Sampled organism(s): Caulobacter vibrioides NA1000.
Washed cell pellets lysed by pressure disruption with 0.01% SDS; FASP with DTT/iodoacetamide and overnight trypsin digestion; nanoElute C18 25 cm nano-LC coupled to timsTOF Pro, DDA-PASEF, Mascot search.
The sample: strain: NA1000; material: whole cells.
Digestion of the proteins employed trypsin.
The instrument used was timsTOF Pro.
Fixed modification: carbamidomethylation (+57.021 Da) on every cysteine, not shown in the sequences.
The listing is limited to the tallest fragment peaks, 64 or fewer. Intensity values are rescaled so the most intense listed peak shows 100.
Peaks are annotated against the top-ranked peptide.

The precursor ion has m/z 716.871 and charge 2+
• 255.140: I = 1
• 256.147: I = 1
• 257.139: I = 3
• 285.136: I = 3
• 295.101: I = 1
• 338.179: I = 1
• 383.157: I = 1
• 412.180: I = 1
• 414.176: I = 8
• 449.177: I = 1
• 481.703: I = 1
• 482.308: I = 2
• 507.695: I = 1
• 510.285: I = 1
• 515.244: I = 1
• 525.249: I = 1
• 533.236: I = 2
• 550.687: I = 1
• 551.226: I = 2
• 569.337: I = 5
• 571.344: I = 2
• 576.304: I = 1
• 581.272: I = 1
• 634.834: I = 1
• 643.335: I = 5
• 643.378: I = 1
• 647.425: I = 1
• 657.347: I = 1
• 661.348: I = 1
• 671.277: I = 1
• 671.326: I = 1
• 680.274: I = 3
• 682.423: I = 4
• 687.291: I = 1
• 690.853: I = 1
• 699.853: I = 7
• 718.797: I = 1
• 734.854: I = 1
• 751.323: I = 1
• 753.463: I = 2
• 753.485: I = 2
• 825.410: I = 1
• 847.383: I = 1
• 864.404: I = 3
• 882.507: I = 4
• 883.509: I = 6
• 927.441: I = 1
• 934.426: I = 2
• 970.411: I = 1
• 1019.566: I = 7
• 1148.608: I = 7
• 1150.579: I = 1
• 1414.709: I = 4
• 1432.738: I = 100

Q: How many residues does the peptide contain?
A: The peptide has 12 residues.

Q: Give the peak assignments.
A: {"482.31": "y4", "569.34": "y5 +S", "682.42": "y6 +L", "753.46": "y7 +A", "882.51": "y8 +E", "1019.57": "y9 +H", "510.29": "y9 2+", "1148.61": "y10 +E", "643.34": "y11 2+ +H", "285.14": "b2 +FH", "414.18": "b3 +E", "551.23": "b4 +H", "680.27": "b5 +E", "751.32": "b6 +A", "864.40": "b7 +L", "255.14": "y2-NH3", "634.83": "y11-NH3 2+", "533.24": "b4-H2O", "257.14": "a2", "1432.74": "precursor"}

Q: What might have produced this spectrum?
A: FHEHEALSPLPR, probability 99%

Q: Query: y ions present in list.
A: y4, y5, y6, y7, y8, y9, y10 and y11.

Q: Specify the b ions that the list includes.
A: b2, b3, b4, b5, b6 and b7.

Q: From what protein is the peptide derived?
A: Fumarylacetoacetase superfamily protein (CCNA_02614, A0A0H3CB03), residues 65 to 76.

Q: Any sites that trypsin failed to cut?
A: No missed sites.